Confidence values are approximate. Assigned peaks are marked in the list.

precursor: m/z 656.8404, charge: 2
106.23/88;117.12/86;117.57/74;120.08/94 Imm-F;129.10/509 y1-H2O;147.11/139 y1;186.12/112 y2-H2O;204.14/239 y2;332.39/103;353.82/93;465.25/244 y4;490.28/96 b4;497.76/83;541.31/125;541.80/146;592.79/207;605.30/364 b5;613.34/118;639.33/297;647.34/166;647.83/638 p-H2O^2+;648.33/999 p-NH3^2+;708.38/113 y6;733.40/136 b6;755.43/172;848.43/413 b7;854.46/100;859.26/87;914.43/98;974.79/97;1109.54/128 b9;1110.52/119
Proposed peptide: RYGLDKDFNGK 99%
Modifications: none | Formula: C58H89N17O18 | Theoretical neutral mass: 1311.6571 Da | Mass error: +6.9 ppm | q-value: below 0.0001 | Source protein: Uncharacterized protein (DEACI_1577, A0A8S0WN10) | Protein positions: 136-146 | Precursor neutral mass: 1311.666 Da | Stretches of unproven order: R1-L4, F8-N9

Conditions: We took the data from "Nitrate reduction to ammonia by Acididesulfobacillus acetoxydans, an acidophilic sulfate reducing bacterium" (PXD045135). This one is from Acididesulfobacillus acetoxydans. The sample: strain: DSM 29876; material: cells; medium: anoxic basal medium with glycerol and yeast extract; time: mid-exponential phase; treatment: sulfate as electron acceptor (20 mM sulfate). Proteolysis was carried out with trypsin. For these measurements the instrument was Orbitrap Exploris 480 and fragmentation was done by HCD.